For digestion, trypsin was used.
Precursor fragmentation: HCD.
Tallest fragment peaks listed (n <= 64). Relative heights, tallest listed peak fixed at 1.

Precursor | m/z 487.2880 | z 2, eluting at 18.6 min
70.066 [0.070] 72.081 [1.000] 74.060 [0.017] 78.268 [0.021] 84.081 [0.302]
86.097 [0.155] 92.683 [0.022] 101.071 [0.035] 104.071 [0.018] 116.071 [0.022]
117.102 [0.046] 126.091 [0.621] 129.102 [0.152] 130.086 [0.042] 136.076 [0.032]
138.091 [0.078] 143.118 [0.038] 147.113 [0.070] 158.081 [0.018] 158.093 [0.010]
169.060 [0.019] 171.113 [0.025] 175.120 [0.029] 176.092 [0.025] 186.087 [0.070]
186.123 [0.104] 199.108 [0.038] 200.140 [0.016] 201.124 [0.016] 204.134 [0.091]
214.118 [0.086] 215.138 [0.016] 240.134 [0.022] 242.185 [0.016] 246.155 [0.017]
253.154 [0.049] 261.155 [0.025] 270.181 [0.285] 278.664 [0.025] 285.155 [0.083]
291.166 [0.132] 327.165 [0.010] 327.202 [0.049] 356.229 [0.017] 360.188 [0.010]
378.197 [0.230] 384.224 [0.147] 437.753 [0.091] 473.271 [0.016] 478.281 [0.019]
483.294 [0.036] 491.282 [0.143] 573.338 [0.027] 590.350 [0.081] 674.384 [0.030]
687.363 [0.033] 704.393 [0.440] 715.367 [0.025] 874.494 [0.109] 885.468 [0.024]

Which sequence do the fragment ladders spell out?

The precursor sits at m/z 487.2880 with charge 2+, so the neutral mass is 972.561 Da.

y ions, from the C-terminus, starting at water plus a proton (19.018):
y1 147.113: +128.095 = K
y2 204.134: +57.021 = G
y3 291.166: +87.032 = S
y4 378.197: +87.031 = S
y5 491.282: +113.085 = L/I
y6 590.350: +99.068 = V
y7 704.393: +114.043 = N
y ion 874.494: +170.101 = tentatively A + V, or G + L/I, order unknown
Remainder from the last y ion to MH+: 99.07 = V

Beginning at a proton (1.007), read the b ions from the N-terminus:
b2 270.181: +269.174 = tentatively L/I + R, order unknown
b3 384.224: +114.043 = N
b4 483.294: +99.070 = V

The steps fix V[gap 170.101]NVLSSGK, where a mass stands for residues that they leave open. L stands for leucine or isoleucine, which have the same mass.

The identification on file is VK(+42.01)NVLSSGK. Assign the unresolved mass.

- K(+42.01): calculated 170.106, observed 170.101
Total: 972.560 Da calculated, 972.561 Da from the precursor.

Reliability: good, 90%
Peak labels: {"y1": 147.113, "y2": 204.134, "y3": 291.166, "y4": 378.197, "y5": 491.282, "y6": 590.350, "y7": 704.393, "y8": 874.494, "y8++": 437.753, "b2": 270.181, "b3": 384.224, "b4": 483.294, "y1-H2O": 129.102, "y1-NH3": 130.086, "y2-H2O": 186.123, "y4-H2O": 360.188, "y5-H2O": 473.271, "y7-NH3": 687.363, "b2-NH3": 253.154, "a2": 242.185, "a3": 356.229, "precursor-H2O++": 478.281, "internal-LS": 201.124, "internal-NV": 214.118, "internal-K(+42.01)N": 285.155, "internal-NVL": 327.202, "immonium V": 72.081, "immonium K-NH3": 84.081, "immonium L/I": 86.097, "immonium K(ac)-NH3": 126.091, "immonium K(ac)": 143.118}